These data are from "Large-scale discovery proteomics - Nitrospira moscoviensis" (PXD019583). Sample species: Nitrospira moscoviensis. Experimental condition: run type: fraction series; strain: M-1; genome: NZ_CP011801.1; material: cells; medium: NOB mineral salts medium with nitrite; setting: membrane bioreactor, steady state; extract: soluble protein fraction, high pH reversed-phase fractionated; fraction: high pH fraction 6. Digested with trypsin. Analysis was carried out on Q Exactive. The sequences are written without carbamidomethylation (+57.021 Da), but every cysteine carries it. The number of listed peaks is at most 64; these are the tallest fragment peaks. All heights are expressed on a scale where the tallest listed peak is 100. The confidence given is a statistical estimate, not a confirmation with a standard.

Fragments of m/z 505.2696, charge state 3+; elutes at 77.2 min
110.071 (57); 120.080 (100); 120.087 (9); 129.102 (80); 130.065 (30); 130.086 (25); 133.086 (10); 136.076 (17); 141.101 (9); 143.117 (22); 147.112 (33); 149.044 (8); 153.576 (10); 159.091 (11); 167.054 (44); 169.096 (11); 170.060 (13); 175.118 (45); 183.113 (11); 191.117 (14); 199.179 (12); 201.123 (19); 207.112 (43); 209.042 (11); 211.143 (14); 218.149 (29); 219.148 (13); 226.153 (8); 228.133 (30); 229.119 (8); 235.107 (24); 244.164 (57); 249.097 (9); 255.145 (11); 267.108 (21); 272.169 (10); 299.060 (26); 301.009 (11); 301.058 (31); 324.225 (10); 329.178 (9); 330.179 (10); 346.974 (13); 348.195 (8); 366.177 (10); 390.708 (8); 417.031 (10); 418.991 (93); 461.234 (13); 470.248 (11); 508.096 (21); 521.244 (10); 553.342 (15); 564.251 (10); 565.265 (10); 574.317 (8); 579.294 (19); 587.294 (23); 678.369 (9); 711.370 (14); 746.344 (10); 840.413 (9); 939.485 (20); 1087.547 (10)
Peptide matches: {"GGIISFVEHLNEAK": 0.99}
Error: -4.4 ppm; Share of listed intensity explained: 37%; Cleavages seen: 9 of 13; Source protein: DNA gyrase subunit B (gyrB, A0A0K2G792); Position in protein: 230-243; Protein's organism: Nitrospira moscoviensis; Neutral mass: 1512.787 Da; Order taken from the database: G1-I3, S5-F6, N11-E12
Fragment matches: Imm-H 110.07 | Imm-F 120.08 | y1-H2O 129.10 | y1-NH3 130.09 | y1 147.11 | y2-NH3 201.12 | y2 218.15 | b3 228.13 | y3-H2O 329.18 | internal-VEH 366.18 | y4 461.23 | y8^2+ 470.25 | y5 574.32 | y10^2+ 587.29 | y6 711.37 | y7 840.41 | y8 939.49